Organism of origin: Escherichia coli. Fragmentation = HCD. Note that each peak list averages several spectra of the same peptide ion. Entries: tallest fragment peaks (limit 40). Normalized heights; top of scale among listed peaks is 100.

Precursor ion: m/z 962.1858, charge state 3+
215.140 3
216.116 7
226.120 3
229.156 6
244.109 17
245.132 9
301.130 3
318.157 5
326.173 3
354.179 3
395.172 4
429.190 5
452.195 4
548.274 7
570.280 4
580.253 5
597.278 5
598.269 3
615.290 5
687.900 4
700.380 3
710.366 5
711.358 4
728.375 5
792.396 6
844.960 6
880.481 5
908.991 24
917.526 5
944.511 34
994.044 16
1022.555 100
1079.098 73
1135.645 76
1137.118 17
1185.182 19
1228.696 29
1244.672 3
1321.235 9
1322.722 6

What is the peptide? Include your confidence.
GWGQSVIIGVAGAGQEISTRPFQLVTGR (0.99)

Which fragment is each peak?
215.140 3 n/a
216.116 7 a(2)
226.120 3 n/a
229.156 6 n/a
244.109 17 b(2)
245.132 9 internal PF
301.130 3 b(3)
318.157 5 n/a
326.173 3 n/a
354.179 3 n/a
395.172 4 n/a
429.190 5 b(4)
452.195 4 n/a
548.274 7 n/a
570.280 4 n/a
580.253 5 n/a
597.278 5 b(6)-H2O
598.269 3 b(6)-NH3
615.290 5 b(6)
687.900 4 y(12)++
700.380 3 a(7)
710.366 5 b(7)-H2O
711.358 4 b(7)-H2O isotope
728.375 5 b(7)
792.396 6 n/a
844.960 6 y(15)++
880.481 5 y(16)++
908.991 24 y(17)++
917.526 5 y(8)
944.511 34 y(18)++
994.044 16 y(19)++
1022.555 100 y(20)++
1079.098 73 y(21)++
1135.645 76 y(22)++
1137.118 17 n/a
1185.182 19 y(23)++
1228.696 29 y(24)++
1244.672 3 y(11)-NH3
1321.235 9 y(26)++
1322.722 6 n/a

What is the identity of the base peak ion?
m/z: 1022.555 | Ion: y(20)++ | Description: the last 20 residues (GVAGAGQEISTRPFQLVTGR), charge 2+